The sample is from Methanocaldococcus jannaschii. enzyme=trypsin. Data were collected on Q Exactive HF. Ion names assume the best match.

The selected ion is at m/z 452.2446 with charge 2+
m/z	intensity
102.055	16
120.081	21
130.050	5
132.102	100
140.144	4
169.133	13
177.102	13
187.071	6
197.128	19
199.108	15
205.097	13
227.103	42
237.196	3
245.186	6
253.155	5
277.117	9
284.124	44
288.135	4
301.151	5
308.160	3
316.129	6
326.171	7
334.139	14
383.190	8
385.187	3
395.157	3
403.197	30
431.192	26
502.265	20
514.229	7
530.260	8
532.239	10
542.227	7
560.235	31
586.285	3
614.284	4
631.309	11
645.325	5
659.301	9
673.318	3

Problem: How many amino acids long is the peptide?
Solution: Length: 8 residues.

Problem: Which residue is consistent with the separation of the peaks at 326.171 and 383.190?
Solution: gap=57.019; residue=glycine (G); residue mass=57.021

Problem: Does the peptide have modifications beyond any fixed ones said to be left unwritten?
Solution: No, there is none to report.

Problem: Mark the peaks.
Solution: y1 +L 132.102, y2 +I 245.186, b2 +VP 197.128, b3 +E 326.171, b4 +G 383.190, b5 +F 530.260, b6 +E 659.301, b3-H2O 308.160, a2 169.133, a5 502.265, a6 631.309, internal PEG 284.124, internal EGF-H2O 316.129, internal EGF 334.139, internal PEGF 431.192, internal PEGFE 560.235, internal PEGFEI 673.318, imm(E) 102.055, imm(F) 120.081

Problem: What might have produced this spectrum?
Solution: VPEGFEIL
Conf.: very strong, 99%